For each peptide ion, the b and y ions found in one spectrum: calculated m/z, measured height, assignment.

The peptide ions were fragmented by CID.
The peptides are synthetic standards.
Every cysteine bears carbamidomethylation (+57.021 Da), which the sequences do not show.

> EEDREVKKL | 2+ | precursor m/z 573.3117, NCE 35
244.184 <1> = y4(2+)
259.092 <1> = b2
260.197 <33> = y2
330.135 <1> = b5(2+)
374.119 <1> = b3
379.669 <1> = b6(2+)
386.756 <12> = y6(2+)
388.292 <8> = y3
444.269 <36> = y7(2+)
487.360 <6> = y4
507.764 <100> = b8(2+)
508.790 <34> = y8(2+)
530.221 <2> = b4
616.403 <1> = y5
659.263 <12> = b5
758.332 <17> = b6
772.504 <7> = y6
886.427 <88> = b7
887.531 <29> = y7
1014.521 <1> = b8

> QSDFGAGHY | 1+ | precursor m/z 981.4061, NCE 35
319.140 <8> = y2
331.125 <1> = b3
376.162 <15> = y3
447.199 <9> = y4
478.193 <6> = b4
504.220 <12> = y5
535.215 <1> = b5
606.252 <2> = b6
651.289 <49> = y6
663.273 <5> = b7
766.315 <12> = y7
800.332 <100> = b8
853.348 <1> = y8

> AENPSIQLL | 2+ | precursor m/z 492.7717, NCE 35
201.087 <8> = b2
245.186 <18> = y2
315.130 <14> = b3
373.245 <83> = y3
412.183 <3> = b4
486.329 <11> = y4
499.215 <5> = b5
573.361 <3> = y5
612.299 <100> = b6
670.413 <25> = y6
740.357 <29> = b7
784.456 <4> = y7
853.441 <36> = b8
913.499 <1> = y8

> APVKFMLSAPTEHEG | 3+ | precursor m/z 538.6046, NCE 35
169.097 <3> = b2
205.082 <1> = y2
236.095 <1> = y4(2+)
268.166 <3> = b3
272.168 <1> = b5(2+)
335.146 <67> = y6(2+)
342.141 <4> = y3
370.664 <14> = y7(2+)
394.230 <11> = b7(2+)
396.261 <4> = b4
414.180 <9> = y8(2+)
437.746 <14> = b8(2+)
470.722 <18> = y9(2+)
471.183 <18> = y4
543.329 <1> = b5
572.231 <8> = y5
572.315 <8> = b11(2+)
669.284 <100> = y6
674.369 <7> = b6
705.366 <10> = b13(2+)
723.358 <15> = y13(2+)
740.321 <9> = y7
787.453 <12> = b7
827.353 <10> = y8
874.486 <12> = b8
940.437 <1> = y9
945.523 <22> = b9
1071.478 <1> = y10

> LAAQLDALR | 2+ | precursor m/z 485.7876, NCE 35
175.119 <21> = y1
185.128 <12> = b2
256.166 <1> = b3
288.203 <23> = y2
294.179 <1> = y5(2+)
358.208 <1> = y6(2+)
359.240 <2> = y3
384.224 <3> = b4
393.727 <100> = y7(2+)
429.246 <75> = y8(2+)
474.267 <8> = y4
497.308 <1> = b5
587.351 <2> = y5
612.335 <3> = b6
683.372 <9> = b7
715.410 <1> = y6
786.447 <29> = y7
796.456 <15> = b8
857.484 <5> = y8

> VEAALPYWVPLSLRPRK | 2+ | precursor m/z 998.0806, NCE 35
300.155 <4> = b3
303.214 <1> = y2
371.193 <7> = b4
400.267 <8> = y3
483.814 <1> = y8(2+)
484.277 <4> = b5
533.348 <1> = y9(2+)
556.368 <2> = y4
581.329 <2> = b6
626.388 <3> = y10(2+)
669.452 <2> = y5
707.919 <1> = y11(2+)
744.393 <3> = b7
756.446 <26> = y12(2+)
756.484 <26> = y6
798.451 <1> = b14(2+)
812.988 <7> = y13(2+)
848.506 <6> = y14(2+)
869.568 <2> = y7
884.025 <100> = y15(2+)
925.028 <24> = b16(2+)
930.472 <7> = b8
948.546 <8> = y16(2+)
966.621 <60> = y8
1029.540 <7> = b9
1065.689 <10> = y9
1126.593 <1> = b10
1239.677 <1> = b11
1251.768 <7> = y10
1326.709 <1> = b12
1414.832 <3> = y11
1439.793 <1> = b13
1511.885 <32> = y12
1595.894 <16> = b14
1624.969 <1> = y13
1692.947 <1> = b15
1696.006 <1> = y14
1767.043 <1> = y15
1849.048 <1> = b16

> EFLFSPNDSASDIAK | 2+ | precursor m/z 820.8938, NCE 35
277.118 <7> = b2
331.234 <1> = y3
346.185 <2> = y7(2+)
390.202 <11> = b3
446.261 <2> = y4
509.246 <13> = y10(2+)
533.293 <4> = y5
537.271 <7> = b4
552.762 <8> = y11(2+)
604.330 <3> = y6
624.303 <9> = b5
626.296 <6> = y12(2+)
682.838 <10> = y13(2+)
691.362 <7> = y7
721.356 <1> = b6
756.372 <21> = y14(2+)
806.389 <3> = y8
835.398 <1> = b7
920.432 <3> = y9
950.425 <2> = b8
1017.485 <100> = y10
1037.457 <1> = b9
1104.517 <96> = y11
1108.495 <1> = b10
1195.527 <1> = b11
1251.585 <32> = y12
1310.554 <2> = b12
1364.669 <4> = y13
1423.638 <3> = b13
1494.675 <3> = b14
1511.738 <2> = y14

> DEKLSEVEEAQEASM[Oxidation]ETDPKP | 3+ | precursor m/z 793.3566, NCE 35
244.166 <1> = y2
245.077 <1> = b2
279.150 <1> = y5(2+)
287.148 <1> = b5(2+)
341.218 <26> = y3
373.172 <1> = b3
401.203 <1> = b7(2+)
417.189 <1> = y7(2+)
456.245 <18> = y4
465.724 <1> = b8(2+)
486.256 <1> = b4
496.224 <1> = y9(2+)
530.246 <1> = b9(2+)
557.293 <7> = y5
560.745 <1> = y10(2+)
565.764 <1> = b10(2+)
573.288 <2> = b5
624.774 <1> = y11(2+)
629.794 <2> = b11(2+)
660.293 <2> = y12(2+)
686.336 <8> = y6
694.315 <5> = b12(2+)
702.330 <4> = b6
724.814 <2> = y13(2+)
729.833 <6> = b13(2+)
773.349 <5> = b14(2+)
801.399 <5> = b7
833.371 <3> = y7
838.870 <2> = y15(2+)
846.867 <2> = b15(2+)
903.391 <2> = y16(2+)
911.388 <9> = b16(2+)
920.403 <9> = y8
930.441 <5> = b8
946.907 <2> = y17(2+)
961.912 <55> = b17(2+)
991.440 <7> = y9
1003.449 <1> = y18(2+)
1019.426 <100> = b18(2+)
1059.484 <5> = b9
1067.952 <3> = b19(2+)
1120.483 <3> = y10
1130.521 <4> = b10
1132.000 <54> = b20(2+)
1132.018 <54> = y20(2+)
1248.541 <1> = y11
1258.580 <3> = b11
1319.578 <1> = y12
1387.622 <2> = b12
1448.621 <1> = y13
1458.659 <2> = b13
1545.692 <1> = b14
1577.664 <1> = y14
1692.727 <1> = b15